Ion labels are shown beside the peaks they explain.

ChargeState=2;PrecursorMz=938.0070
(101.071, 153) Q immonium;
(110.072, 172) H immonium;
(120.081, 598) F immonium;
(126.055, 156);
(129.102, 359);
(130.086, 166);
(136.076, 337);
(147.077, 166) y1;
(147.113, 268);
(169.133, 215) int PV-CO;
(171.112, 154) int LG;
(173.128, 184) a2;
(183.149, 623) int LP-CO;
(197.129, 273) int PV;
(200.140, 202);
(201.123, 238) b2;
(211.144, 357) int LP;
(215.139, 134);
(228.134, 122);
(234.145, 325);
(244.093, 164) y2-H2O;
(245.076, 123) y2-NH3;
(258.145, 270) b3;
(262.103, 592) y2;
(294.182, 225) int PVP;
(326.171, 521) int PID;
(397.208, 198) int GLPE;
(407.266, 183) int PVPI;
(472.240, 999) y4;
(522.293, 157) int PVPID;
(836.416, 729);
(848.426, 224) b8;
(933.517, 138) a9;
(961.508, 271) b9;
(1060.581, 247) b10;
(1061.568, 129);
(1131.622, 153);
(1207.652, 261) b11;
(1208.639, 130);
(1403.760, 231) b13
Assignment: SLGLPENHIVFPVPIDQ
Assignment confidence: confident, 99%
Formula: C87H135N21O25
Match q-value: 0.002
Cleavage: one end was not made by the enzyme
Order not shown by the fragments: S1-L2, L4-H8, P12-V13, P14-I15

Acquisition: Species listed for the study: Mycobacterium tuberculosis and Homo sapiens. Conditions of this sample: extract: FASP tryptic digest. Protein cleavage by trypsin. Instrument: Q Exactive (fragmentation by HCD).